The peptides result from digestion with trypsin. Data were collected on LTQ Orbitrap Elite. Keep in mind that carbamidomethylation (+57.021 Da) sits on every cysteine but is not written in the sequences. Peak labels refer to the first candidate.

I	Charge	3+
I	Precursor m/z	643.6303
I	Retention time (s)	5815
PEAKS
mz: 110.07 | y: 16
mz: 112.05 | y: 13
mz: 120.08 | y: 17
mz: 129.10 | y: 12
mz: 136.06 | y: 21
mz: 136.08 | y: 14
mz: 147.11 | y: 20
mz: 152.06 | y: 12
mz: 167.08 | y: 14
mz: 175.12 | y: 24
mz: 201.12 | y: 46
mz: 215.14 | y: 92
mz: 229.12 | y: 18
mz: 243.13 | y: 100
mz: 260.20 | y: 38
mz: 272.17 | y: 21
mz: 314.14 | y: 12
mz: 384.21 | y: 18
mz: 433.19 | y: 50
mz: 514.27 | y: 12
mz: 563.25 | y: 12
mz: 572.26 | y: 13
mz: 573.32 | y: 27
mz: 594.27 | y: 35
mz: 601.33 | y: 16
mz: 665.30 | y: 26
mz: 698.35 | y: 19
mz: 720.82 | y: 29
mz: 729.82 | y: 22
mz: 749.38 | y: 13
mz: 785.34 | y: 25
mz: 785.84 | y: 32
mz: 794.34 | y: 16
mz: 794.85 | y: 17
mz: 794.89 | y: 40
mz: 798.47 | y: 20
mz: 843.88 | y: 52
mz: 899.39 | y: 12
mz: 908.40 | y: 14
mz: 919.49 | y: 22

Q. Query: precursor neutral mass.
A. 1927.869 Da, i.e. (m/z − 1.00728) × 3.

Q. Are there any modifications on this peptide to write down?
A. Yes. Reportable: phosphorylation on S9.

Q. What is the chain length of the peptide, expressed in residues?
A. Its length is 16 residues.

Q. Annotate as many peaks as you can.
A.
147.11 y1+ +K
260.20 y2+ +I
573.32 y5+ +PSE
798.47 y7+ +PK
563.25 y9++ +CS(ph)
665.30 y11++ +GF
729.82 y12++ +E
794.34 y13++ +E
843.88 y14++ +V
908.40 y15++ +E
243.13 b2+ +IE
129.10 y1-H2O+
514.27 y9-H3PO4++
720.82 y12-H2O++
785.34 y13-H2O++
794.89 y14-H3PO4++
899.39 y15-H2O++
215.14 a2+
201.12 internal-EV-CO
229.12 internal-EV
314.14 internal-PSE
120.08 imm. F
785.84 y13-H2O++ iso1
794.85 y13++ iso1

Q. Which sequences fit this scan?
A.
1) IEVEEGFCS(ph)PKPSEIK (prob. 0.99)

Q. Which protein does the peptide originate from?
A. Mediator of RNA polymerase II transcription subunit 13 (Med13, Q5SWW4), residues 881 to 896.